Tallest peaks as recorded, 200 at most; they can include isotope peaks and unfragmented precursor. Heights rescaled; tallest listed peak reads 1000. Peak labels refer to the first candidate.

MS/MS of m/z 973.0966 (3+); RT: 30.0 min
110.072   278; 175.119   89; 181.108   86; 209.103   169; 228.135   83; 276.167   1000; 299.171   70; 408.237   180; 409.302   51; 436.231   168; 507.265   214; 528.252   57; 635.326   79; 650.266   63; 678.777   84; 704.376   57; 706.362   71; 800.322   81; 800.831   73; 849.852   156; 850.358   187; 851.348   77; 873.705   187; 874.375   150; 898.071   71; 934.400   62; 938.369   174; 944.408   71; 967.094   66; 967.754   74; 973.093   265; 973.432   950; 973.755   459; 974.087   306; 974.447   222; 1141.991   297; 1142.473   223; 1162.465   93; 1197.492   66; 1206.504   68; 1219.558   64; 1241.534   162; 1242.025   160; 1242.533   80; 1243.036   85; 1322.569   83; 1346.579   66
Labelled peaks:
276.167	y2
1141.991	y21 2+
110.072	immonium H
973.093	p 3+
507.265	b5
850.358	y15 2+ isotope
873.705	y24 3+
408.237	a4
938.369	y7
209.103	internal-AH
436.231	b4
1241.534	y23 2+
1242.025	y23 2+ isotope
849.852	y15 2+
1162.465	y9
175.119	y1
181.108	internal-AH-CO
1243.036	y23 2+ 3rd isotope
678.777	y11 2+
228.135	b2
800.322	y14 2+
1242.533	y23 2+ 2nd isotope
635.326	b6
851.348	y6
800.831	y14 2+ isotope
706.362	b7
299.171	b3
967.094	p-H2O 3+
1197.492	y22-NH3 2+
650.266	y10 2+
528.252	y4
Leading candidate: VQAHAQAQAQADVGGEGHSHSC[Carbamidomethyl]YHDTR [almost certain, 99%]
Theoretical neutral mass: 2916.2706 Da | Mass error: -0.9 ppm | Intensity explained: 62% | From protein: E3 ubiquitin-protein ligase TRIM35 (Trim35, Q8C006) | Location: 375-401 | Organism: Mus musculus | Precursor neutral mass: 2916.268 Da

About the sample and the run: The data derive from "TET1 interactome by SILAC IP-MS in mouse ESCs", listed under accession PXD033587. Source species: Mus musculus. Sample details: material: embryonic stem cells; silac mix: Tet1 FLAG IP (light) vs empty vector IP (heavy). Digestion: trypsin. Recorded with HCD fragmentation (instrument: LTQ Orbitrap Velos).